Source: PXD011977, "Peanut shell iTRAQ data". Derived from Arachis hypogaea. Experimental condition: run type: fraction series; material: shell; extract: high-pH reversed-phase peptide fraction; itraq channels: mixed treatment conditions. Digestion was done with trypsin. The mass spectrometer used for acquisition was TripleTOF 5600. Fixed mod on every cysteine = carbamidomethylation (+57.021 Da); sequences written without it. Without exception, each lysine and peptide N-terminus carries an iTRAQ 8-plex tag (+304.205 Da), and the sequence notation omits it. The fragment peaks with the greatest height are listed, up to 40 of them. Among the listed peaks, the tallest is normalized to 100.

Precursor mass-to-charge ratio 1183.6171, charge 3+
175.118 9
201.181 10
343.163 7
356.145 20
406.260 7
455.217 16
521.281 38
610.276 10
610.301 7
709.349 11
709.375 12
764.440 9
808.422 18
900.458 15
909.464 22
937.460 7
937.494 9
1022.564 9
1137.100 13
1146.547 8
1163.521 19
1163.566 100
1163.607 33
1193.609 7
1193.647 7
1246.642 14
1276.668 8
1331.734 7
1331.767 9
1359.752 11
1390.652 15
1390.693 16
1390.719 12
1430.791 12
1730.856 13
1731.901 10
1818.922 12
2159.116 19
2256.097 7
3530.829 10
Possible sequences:
1. TDSRPSIANLAGENSIIDNLPEEVVANSYR (firm, 99%)
Modifications: only the fixed ones; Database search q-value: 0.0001; Order not fixed by the main ion series: S3-L10, G12-N14, P21-E22, A26-Y29
Assigned peaks: y1 175.118; int. IDN 343.163; int. PEE 356.145; b1 406.260; b2 521.281; y5 610.301; y6 709.375; y7 808.422; b15-H2O²⁺ 900.458; b15²⁺ 909.464; y8 937.460; b17²⁺ 1022.564; b19²⁺ 1137.100; y10-NH3 1146.547; y10 1163.566; b20²⁺ 1193.647; y11 1276.668; b10 1359.752; y12 1390.693; b11 1430.791; y15 1731.901; y16 1818.922; b18 2159.116; b19-NH3 2256.097